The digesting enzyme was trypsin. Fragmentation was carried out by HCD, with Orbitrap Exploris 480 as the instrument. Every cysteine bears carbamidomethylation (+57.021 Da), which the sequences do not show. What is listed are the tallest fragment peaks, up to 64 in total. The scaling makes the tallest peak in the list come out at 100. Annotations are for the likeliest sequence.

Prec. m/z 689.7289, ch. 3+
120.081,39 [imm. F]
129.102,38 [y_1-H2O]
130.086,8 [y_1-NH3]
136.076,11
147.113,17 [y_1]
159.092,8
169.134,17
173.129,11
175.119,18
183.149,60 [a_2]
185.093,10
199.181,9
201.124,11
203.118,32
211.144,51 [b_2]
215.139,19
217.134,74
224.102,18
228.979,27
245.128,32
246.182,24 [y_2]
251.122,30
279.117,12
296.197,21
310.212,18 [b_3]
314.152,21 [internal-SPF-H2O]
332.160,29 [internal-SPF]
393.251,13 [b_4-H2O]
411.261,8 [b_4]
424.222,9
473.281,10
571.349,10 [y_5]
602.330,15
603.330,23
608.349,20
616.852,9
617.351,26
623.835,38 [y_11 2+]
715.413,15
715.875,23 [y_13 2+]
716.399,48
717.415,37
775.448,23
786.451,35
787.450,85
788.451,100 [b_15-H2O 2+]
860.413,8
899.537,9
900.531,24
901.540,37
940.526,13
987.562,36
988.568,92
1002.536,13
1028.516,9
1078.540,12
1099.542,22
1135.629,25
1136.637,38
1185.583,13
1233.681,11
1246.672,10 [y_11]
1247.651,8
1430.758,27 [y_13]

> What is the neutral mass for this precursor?
Computed: 2066.165 Da. Method: (m/z − 1.00728) × 3.

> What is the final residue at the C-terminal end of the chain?
The residue is lysine (K).

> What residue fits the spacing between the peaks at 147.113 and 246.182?
The gap comes to 99.069. The residue that fits is valine (V), residue mass 99.068.

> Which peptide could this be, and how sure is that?
PLVTIIPSPFSESKPIDVK (confidence 99%)

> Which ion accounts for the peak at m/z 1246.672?
Identity of m/z 1246.672: y_11 - the last 11 residues (PFSESKPIDVK), charge 1+.

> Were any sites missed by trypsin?
No, none.